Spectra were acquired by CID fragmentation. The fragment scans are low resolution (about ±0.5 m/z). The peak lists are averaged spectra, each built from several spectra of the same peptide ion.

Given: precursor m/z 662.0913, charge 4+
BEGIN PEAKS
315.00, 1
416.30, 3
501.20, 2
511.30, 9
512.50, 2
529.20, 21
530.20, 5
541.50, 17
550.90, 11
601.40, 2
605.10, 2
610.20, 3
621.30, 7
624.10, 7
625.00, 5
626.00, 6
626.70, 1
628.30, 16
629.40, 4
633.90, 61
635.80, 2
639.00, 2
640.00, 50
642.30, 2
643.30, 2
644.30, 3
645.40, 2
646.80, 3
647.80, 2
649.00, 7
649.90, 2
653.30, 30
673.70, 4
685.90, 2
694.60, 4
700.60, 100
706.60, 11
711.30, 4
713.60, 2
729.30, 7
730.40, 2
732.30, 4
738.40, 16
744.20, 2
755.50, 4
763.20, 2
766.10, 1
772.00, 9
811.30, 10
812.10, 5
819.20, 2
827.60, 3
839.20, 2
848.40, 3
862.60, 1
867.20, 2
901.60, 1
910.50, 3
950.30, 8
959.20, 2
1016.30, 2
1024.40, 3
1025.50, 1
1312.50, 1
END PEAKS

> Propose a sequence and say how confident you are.
AGWTIVTPPTPVIPDDHPLWMSSK (confidence 99%)

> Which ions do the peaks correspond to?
{"848.40": "y7", "550.90": "y9^2", "811.30": "y14^2", "541.50": "y14^3", "910.50": "y16^2", "640.00": "y17^3", "706.60": "y19^3", "744.20": "y20^3", "416.30": "b4", "529.20": "b5", "628.30": "b6", "729.30": "b7", "1024.40": "b10", "621.30": "y5-NH3", "633.90": "y17-H2O^3", "700.60": "y19-H2O^3", "511.30": "b5-H2O", "610.20": "b6-H2O", "711.30": "b7-H2O", "738.40": "y20-H2O^3 or y20-NH3^3", "530.20": "b5+i", "629.40": "b6+i", "730.40": "b7+i", "1025.50": "b10+i"}